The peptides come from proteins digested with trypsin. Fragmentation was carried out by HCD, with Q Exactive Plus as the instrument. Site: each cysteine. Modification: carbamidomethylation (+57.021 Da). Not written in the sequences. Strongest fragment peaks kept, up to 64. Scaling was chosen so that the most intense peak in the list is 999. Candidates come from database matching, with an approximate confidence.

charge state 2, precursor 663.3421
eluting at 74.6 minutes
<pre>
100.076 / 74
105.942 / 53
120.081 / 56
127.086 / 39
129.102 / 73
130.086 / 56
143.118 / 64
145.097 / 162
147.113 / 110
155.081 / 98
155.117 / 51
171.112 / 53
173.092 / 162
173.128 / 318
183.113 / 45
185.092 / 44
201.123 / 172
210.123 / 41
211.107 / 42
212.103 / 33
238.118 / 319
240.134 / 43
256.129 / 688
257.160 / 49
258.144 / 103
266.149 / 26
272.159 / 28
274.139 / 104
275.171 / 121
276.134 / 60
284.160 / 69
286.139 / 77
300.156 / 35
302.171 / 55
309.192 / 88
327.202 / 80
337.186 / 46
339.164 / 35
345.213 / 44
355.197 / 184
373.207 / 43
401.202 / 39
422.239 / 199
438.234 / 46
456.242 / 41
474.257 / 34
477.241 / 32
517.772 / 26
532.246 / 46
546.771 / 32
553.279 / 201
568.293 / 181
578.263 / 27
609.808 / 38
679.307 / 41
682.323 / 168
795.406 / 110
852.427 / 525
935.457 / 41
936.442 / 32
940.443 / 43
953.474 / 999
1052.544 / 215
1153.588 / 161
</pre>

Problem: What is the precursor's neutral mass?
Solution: First m/z − 1.00728, then × 2: 1324.670 Da.

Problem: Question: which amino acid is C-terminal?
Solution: Residue: lysine (K).

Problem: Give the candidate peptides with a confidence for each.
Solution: ATTVTGLEMFQK (confidence 0.99)

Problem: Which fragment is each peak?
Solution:
y1	147.11
y2	275.17
y3	422.24
y4	553.28
y5	682.32
y6	795.41
y7	852.43
y8	953.47
y8++	477.24
y9	1052.54
y10	1153.59
b2	173.09
b3	274.14
b4	373.21
b5	474.26
y1-H2O	129.10
y1-NH3	130.09
y2-H2O	257.16
y2-NH3	258.14
y8-H2O	935.46
y8-NH3	936.44
y9-H2O++	517.77
y10-H2O++	568.29
b2-H2O	155.08
b3-H2O	256.13
b4-H2O	355.20
b5-H2O	456.24
a2	145.10
a4	345.21
internal GL-CO	143.12
internal GL	171.11
internal TV-CO	173.13
internal TV-H2O	183.11
internal TV	201.12
internal TGL	272.16
internal FQ	276.13
internal TTV-H2O	284.16
internal GLE	300.16
internal TTV	302.17
internal TGLE	401.20
imm(F)	120.08

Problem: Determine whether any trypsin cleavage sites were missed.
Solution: No missed cleavages.

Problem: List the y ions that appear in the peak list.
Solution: y1, y2, y3, y4, y5, y6, y7, y8, y9 and y10.

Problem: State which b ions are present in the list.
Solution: b2, b3, b4 and b5.